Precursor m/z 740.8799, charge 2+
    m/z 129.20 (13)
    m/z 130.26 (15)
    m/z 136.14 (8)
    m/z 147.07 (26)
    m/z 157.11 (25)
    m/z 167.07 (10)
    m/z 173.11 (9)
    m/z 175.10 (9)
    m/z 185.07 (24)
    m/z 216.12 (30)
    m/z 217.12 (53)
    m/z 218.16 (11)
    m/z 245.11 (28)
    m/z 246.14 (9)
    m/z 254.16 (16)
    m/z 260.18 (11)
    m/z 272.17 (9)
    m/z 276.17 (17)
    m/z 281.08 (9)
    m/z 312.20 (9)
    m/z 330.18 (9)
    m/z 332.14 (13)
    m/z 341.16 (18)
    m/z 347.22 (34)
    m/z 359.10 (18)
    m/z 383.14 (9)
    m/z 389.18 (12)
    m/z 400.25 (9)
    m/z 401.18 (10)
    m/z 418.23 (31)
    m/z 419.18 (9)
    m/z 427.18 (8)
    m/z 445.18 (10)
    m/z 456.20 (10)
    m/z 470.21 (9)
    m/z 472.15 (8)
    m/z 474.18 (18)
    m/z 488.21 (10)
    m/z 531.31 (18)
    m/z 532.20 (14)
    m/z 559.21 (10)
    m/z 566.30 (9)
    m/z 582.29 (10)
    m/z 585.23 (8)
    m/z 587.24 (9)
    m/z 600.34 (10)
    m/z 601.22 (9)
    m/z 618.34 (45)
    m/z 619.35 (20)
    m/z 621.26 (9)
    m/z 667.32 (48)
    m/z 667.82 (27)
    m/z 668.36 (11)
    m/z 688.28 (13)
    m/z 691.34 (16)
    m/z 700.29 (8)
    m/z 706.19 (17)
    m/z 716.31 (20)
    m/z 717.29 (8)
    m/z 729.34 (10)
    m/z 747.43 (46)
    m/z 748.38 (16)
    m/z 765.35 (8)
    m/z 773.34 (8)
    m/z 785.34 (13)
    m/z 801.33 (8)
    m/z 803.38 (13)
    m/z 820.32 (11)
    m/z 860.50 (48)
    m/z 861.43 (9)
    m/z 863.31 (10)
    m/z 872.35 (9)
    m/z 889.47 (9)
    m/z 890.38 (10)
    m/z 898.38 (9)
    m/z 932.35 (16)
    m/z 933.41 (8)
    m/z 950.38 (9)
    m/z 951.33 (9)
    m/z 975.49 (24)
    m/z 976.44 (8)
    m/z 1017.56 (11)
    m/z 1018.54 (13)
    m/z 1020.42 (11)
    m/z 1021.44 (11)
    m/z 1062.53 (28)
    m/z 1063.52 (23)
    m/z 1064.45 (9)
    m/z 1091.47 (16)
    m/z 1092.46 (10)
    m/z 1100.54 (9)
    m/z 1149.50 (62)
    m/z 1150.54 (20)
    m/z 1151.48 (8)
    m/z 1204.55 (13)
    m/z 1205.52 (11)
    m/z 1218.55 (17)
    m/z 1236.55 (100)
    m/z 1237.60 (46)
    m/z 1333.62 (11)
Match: FPSSSDLESLASIK (confidence 0.99)
Modified residues: none
Share of listed intensity explained: 55%
Cleavages seen: 13 of 13
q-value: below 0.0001
From protein: Phycobilisome protein (Tery_0997, Q117E9)
Residues: 17-30
Species: Trichodesmium erythraeum
Order not fixed by the main ion series: none
Peak annotations:
- y(1)+, 147.07
- y(2)+, 260.18
- y(3)+, 347.22
- y(4)+, 418.23
- y(5)+, 531.31
- y(6)+, 618.34
- y(7)+, 747.43
- y(8)+, 860.50
- y(9)+, 975.49
- y(10)+, 1062.53
- y(11)+, 1149.50
- y(12)+, 1236.55
- y(13)+, 1333.62
- y(13)++, 667.32
- b(2)+, 245.11
- b(3)+, 332.14
- b(4)+, 419.18
- b(6)+, 621.26
- b(8)+, 863.31
- b(9)+, 950.38
- y(3)-NH3+, 330.18
- y(4)-H2O+, 400.25
- y(6)-H2O+, 600.34
- y(7)-H2O+, 729.34
- y(12)-H2O+, 1218.55
- b(5)-H2O+, 488.21
- b(7)-H2O+, 716.31
- b(9)-H2O+, 932.35
- a(2)+, 217.12
- b(4)-H2O+ or y(4)-NH3+, 401.18
- y(6)+ 13C, 619.35
- b(7)-H2O+ 13C, 717.29
- y(7)+ 13C, 748.38
- y(8)+ 13C, 861.43
- b(9)-H2O+ 13C, 933.41
- y(9)+ 13C, 976.44
- y(11)+ 13C, 1150.54
- y(12)+ 13C, 1237.60

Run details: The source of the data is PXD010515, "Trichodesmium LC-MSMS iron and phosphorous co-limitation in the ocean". Source species: Trichodesmium erythraeum IMS101. Recorded for this sample: strain: IMS101. Peptides were generated by digestion with trypsin. Run on Orbitrap Fusion. Fragment tolerance: 0.5 m/z.